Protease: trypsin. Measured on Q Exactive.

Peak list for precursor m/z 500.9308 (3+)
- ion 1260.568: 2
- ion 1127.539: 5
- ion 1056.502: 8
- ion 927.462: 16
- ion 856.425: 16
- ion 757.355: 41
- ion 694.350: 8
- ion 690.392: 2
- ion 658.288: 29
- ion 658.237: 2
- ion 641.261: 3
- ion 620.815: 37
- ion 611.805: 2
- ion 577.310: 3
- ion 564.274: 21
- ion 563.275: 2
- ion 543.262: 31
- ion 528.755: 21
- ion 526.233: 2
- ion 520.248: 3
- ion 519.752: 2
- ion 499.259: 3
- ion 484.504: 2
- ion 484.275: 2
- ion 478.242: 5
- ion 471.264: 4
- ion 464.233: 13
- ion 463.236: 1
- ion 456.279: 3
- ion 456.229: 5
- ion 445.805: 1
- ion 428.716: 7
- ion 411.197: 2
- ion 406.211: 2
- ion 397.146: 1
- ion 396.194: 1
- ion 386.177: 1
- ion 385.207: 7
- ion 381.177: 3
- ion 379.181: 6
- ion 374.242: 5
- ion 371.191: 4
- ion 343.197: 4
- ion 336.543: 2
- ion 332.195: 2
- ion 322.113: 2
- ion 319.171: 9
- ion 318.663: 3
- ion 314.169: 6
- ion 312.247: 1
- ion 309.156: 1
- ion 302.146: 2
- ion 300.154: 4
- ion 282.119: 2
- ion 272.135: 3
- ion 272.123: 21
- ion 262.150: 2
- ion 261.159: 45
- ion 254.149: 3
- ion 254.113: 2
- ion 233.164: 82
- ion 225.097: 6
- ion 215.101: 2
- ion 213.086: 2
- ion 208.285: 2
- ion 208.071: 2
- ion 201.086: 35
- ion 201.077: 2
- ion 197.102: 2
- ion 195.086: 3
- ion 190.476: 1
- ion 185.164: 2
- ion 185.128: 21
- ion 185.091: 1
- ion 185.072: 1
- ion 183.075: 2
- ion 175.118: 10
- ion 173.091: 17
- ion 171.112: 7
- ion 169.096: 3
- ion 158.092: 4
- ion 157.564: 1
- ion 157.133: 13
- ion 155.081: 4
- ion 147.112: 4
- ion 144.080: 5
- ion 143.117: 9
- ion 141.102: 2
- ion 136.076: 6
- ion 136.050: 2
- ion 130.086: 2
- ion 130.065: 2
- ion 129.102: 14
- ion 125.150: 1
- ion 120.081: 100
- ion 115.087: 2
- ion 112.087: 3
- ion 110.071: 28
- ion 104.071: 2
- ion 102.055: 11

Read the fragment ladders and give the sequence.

Precursor: m/z 500.9308; charge: 3+; neutral mass: 1499.771 Da.

y ladder, read from the C-terminal end, beginning with water plus a proton (19.018):
y1 175.118: +156.100 = R
y2 262.150: +87.032 = S
y3 319.171: +57.021 = G
y4 456.229: +137.058 = H
y5 543.262: +87.033 = S
y6 658.288: +115.026 = D
y7 757.355: +99.067 = V
y8 856.425: +99.070 = V
y9 927.462: +71.037 = A
y10 1056.502: +129.040 = E
y11 1127.539: +71.037 = A
Between the last y ion and the whole peptide (MH+): 373.24 = a gap (residues unknown)

b series, read from the N-terminus, beginning at a proton (1.007):
b2 261.159: +260.152 = possibly F + L/I
b3 374.242: +113.083 = L/I

The steps fix {260.152}LAEAVVDSHGSR, where a mass stands for residues that they leave open. Read L as L or I.

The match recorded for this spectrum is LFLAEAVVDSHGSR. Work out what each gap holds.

Gap 260.152 -> LF (260.152)
Total: 1499.773 Da calculated, 1499.771 Da from the precursor.

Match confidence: secure
Assigned peaks: y1 at 175.118 | y2 at 262.150 | y3 at 319.171 | y4 at 456.229 | y5 at 543.262 | y5^2 at 272.135 | y6 at 658.288 | y7 at 757.355 | y7^2 at 379.181 | y8 at 856.425 | y8^2 at 428.716 | y9 at 927.462 | y9^2 at 464.233 | y10 at 1056.502 | y10^2 at 528.755 | y11 at 1127.539 | y11^2 at 564.274 | y12^2 at 620.815 | y13^2 at 694.350 | y13^3 at 463.236 | b2 at 261.159 | b3 at 374.242 | y1-17 at 158.092 | y3-17 at 302.146 | y5-17 at 526.233 | y6-17 at 641.261 | y10-18^2 at 519.752 | y12-18^2 at 611.805 | a2 at 233.164 | internal-AV-28 at 143.117 | internal-LA-28 at 157.133 | internal-AV at 171.112 | internal-AE-28 at 173.091 | internal-AE-18 at 183.075 | internal-LA at 185.128 | internal-HG at 195.086 | internal-SH-28 at 197.102 | internal-AE at 201.086 | internal-VD at 215.101 | internal-SH at 225.097 | internal-AEA-18 at 254.113 | internal-AEA at 272.123 | internal-SHG at 282.119 | internal-EAV at 300.154 | internal-LAE at 314.169 | internal-FLA at 332.195 | internal-AEAV at 371.191 | internal-LAEA at 385.207 | internal-DSHG at 397.146 | immonium E at 102.055 | immonium H at 110.071 | immonium R-17 at 112.087 | immonium F at 120.081